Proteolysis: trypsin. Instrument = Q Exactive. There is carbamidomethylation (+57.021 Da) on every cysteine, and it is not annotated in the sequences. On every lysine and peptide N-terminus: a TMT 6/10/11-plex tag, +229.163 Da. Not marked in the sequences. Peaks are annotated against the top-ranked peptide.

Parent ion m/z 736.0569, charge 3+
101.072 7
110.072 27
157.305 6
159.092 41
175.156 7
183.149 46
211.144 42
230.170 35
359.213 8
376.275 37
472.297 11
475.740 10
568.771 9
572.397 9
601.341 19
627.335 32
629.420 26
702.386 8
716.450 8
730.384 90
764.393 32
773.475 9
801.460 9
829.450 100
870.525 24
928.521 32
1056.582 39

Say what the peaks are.
y_1 +K = 376.275 | y_3 +PV = 572.397 | y_4 +G = 629.420 | y_5 +S = 716.450 | y_6 +G = 773.475 | y_7 +P = 870.525 | b_3 +YFS = 627.335 | b_4 +H = 764.393 | b_5++ +W = 475.740 | b_7++ +AD = 568.771 | precursor-NH3+++ = 730.384 | H immonium = 110.072 | W immonium = 159.092 | whole tag = 230.170

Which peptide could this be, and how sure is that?
YFSHWADLSPGSGPVK
Certainty: very high